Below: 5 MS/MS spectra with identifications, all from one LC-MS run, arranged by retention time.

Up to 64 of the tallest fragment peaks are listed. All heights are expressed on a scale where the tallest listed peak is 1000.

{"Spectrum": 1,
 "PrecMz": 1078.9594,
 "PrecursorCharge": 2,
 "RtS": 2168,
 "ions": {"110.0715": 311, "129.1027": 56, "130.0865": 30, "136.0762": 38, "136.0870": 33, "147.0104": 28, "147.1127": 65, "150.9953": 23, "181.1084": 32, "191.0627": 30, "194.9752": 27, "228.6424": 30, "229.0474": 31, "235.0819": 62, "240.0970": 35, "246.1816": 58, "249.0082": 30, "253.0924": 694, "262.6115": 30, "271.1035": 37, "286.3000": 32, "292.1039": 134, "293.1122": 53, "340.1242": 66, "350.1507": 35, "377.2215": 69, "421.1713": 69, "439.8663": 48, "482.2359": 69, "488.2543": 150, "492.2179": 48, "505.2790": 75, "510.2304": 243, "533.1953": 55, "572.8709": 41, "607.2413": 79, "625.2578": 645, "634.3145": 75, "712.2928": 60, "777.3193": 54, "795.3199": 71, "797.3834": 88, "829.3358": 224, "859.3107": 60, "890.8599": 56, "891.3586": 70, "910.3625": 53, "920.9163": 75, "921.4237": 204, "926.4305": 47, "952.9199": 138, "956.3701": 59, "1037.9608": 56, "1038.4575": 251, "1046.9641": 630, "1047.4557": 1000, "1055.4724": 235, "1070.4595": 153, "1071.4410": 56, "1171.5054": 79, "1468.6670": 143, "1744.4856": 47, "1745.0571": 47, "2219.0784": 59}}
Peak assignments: {"y1": 147.1127, "y2": 246.1816, "y3": 377.2215, "y4": 505.2790, "y5": 634.3145, "y6": 797.3834, "y7": 926.4305, "y8": 1055.4724, "y16++": 952.9199, "b2": 253.0924, "b3": 340.1242, "b5": 510.2304, "b6": 625.2578, "b7": 712.2928, "b15++": 890.8599, "b16++": 956.3701, "y1-H2O": 129.1027, "y1-NH3": 130.0865, "y4-NH3": 488.2543, "y8-NH3": 1038.4575, "y12-CH4SO": 1468.6670, "y16-CH4SO++": 920.9163, "b2-H2O": 235.0819, "b5-H2O": 492.2179, "b6-H2O": 607.2413, "a5": 482.2359, "prec-CH4SO++": 1046.9641, "prec-NH3++": 1070.4595, "int(EY)": 293.1122, "int(YEQ)": 421.1713, "H immonium": 110.0715, "Y immonium": 136.0762, "b15++ isotope": 891.3586}
Proposed peptide: HDSGLDSM[Oxidation]KDEEYEQMVK
Confidence: confident
Could also be: -
PTMs: oxidation on M8; Calculated monoisotopic mass: 2155.9038 Da; Error: +0.2 ppm; Intensity explained: 65%; Neutral mass: 2155.904 Da; Order not fixed by the main ion series: H1-D2, G4-L5, M8-D10

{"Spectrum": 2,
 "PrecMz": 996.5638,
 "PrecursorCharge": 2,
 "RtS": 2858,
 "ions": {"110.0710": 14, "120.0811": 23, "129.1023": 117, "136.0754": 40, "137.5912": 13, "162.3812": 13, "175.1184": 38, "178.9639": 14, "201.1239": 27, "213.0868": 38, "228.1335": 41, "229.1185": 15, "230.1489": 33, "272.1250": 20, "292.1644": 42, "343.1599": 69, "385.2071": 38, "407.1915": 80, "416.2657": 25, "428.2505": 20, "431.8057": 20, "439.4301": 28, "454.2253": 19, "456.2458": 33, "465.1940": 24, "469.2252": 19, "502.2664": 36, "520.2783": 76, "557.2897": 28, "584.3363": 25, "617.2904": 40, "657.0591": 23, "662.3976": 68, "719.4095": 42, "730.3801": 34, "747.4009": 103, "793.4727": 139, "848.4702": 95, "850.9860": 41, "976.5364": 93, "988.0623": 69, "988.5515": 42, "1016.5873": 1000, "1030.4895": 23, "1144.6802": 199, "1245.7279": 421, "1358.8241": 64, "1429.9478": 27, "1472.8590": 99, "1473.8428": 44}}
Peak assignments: {"y1": 175.1184, "y5": 662.3976, "y9": 1016.5873, "y10": 1144.6802, "y11": 1245.7279, "y13": 1472.8590, "y14++": 793.4727, "y15++": 850.9860, "b2": 292.1644, "b3": 407.1915, "b4": 520.2783, "b6": 747.4009, "b8": 976.5364, "b4-H2O": 502.2664, "b5-NH3": 617.2904, "b6-NH3": 730.3801, "a6": 719.4095, "int(DI-CO)": 201.1239, "int(IN)": 228.1335, "int(DI)": 229.1185, "int(TK)": 230.1489, "int(DIN)": 343.1599, "int(DINI)": 456.2458, "F immonium": 120.0811, "Y immonium": 136.0754}
Proposed peptide: YKDINITKPASVFVQLR
Confidence: confident
Could also be: -
PTMs: none; Calculated monoisotopic mass: 1991.1204 Da; Error: -3.7 ppm; Intensity explained: 77%; Neutral mass: 1991.113 Da; Order not fixed by the main ion series: Y1-K2, N5-I6, P9-V12, F13-L16

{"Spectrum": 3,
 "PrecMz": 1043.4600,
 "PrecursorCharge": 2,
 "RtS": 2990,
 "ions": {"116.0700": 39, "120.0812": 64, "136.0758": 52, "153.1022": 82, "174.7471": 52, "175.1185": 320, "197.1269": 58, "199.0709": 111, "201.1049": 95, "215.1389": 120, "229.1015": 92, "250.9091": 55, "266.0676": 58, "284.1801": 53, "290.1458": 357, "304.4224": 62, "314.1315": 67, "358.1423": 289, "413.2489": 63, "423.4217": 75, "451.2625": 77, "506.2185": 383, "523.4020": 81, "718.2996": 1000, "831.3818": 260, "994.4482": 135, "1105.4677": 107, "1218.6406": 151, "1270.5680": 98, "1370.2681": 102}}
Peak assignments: {"y1": 175.1185, "y2": 290.1458, "y4": 506.2185, "y6": 718.2996, "y7": 831.3818, "y8": 994.4482, "y9-NH3": 1105.4677, "a2": 215.1389, "int(PM-CO)": 201.1049, "int(PM)": 229.1015, "int(SEP)": 314.1315, "int(EPM)": 358.1423, "F immonium": 120.0812, "Y immonium": 136.0758}
Proposed peptide: ELSEPMEFQYLPDTDDR via the M+1 peak
Confidence: fairly confident
Could also be: -
PTMs: none; Calculated monoisotopic mass: 2083.9045 Da; Intensity explained: 73%; Neutral mass: 2084.905 Da (M+1 peak); Order not fixed by the main ion series: E1-Q9, P12-D13, T14-D15

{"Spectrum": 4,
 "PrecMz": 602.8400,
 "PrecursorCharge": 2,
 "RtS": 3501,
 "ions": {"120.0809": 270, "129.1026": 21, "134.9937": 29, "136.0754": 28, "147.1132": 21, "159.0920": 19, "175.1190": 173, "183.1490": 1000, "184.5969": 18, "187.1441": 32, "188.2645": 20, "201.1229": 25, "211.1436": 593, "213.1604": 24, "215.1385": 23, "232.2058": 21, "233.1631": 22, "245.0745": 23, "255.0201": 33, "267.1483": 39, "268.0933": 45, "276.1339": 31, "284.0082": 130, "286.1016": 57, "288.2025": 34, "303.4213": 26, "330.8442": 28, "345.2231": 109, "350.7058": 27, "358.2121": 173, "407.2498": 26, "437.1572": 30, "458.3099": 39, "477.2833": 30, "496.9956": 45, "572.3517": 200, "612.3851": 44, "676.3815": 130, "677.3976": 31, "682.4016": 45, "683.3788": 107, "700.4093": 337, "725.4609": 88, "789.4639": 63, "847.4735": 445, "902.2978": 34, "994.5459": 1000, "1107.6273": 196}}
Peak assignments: {"y1": 175.1190, "y2": 288.2025, "y3": 345.2231, "y4": 458.3099, "y5": 572.3517, "y6": 700.4093, "y6++": 350.7058, "y7": 847.4735, "y8": 994.5459, "y9": 1107.6273, "b2": 211.1436, "b3": 358.2121, "y6-NH3": 683.3788, "a2": 183.1490, "int(FQ)": 276.1339, "F immonium": 120.0809}
Proposed peptide: PLFFQNLGIR
Confidence: fairly confident
Could also be: -
PTMs: none; Calculated monoisotopic mass: 1203.6764 Da; Error: -9.1 ppm; Intensity explained: 79%; Neutral mass: 1203.665 Da; Order not fixed by the main ion series: none

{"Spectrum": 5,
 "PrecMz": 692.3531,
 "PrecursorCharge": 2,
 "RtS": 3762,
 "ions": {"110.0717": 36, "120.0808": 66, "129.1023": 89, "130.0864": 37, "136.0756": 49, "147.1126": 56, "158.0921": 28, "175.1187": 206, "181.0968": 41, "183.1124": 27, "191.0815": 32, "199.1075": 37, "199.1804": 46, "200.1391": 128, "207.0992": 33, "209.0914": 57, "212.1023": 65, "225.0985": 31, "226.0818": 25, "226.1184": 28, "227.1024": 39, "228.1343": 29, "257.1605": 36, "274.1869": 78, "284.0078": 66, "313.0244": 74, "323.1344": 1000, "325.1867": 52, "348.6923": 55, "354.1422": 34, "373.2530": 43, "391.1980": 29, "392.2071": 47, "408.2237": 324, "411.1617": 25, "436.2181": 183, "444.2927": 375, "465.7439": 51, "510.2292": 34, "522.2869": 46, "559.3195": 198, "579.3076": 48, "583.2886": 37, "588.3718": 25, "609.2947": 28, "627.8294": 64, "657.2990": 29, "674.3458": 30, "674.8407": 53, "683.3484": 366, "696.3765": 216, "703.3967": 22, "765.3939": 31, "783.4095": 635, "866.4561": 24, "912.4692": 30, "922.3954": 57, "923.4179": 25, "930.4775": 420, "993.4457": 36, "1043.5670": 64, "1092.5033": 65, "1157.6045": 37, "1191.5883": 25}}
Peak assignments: {"y1": 175.1187, "y2": 274.1869, "y3": 373.2530, "y4": 444.2927, "y5": 559.3195, "y6": 696.3765, "y6++": 348.6923, "y7": 783.4095, "y7++": 392.2071, "y8": 930.4775, "y8++": 465.7439, "y9": 1043.5670, "y9++": 522.2869, "y10": 1157.6045, "y10++": 579.3076, "y11++": 627.8294, "b2": 227.1024, "y1-NH3": 158.0921, "y2-NH3": 257.1605, "y7-H2O": 765.3939, "y8-H2O": 912.4692, "b2-H2O": 209.0914, "b3-H2O": 323.1344, "b4-H2O": 436.2181, "b5-H2O": 583.2886, "b8-H2O": 922.3954, "b9-H2O": 993.4457, "b10-H2O": 1092.5033, "b11-H2O": 1191.5883, "a2": 199.1075, "prec-H2O++": 683.3484, "int(NL-CO)": 200.1391, "int(PN)": 212.1023, "int(SH)": 225.0985, "int(NL)": 228.1343, "int(PNL)": 325.1867, "int(SHDA)": 411.1617, "H immonium": 110.0717, "F immonium": 120.0808}
Proposed peptide: EPNLFSHDAVVR
Confidence: confident
Could also be: -
PTMs: none; Calculated monoisotopic mass: 1382.6943 Da; Error: -1.9 ppm; Intensity explained: 80%; Neutral mass: 1382.692 Da; Order not fixed by the main ion series: none

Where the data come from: The sample was obtained from Homo sapiens. Digestion enzyme: trypsin. Fragmented using HCD.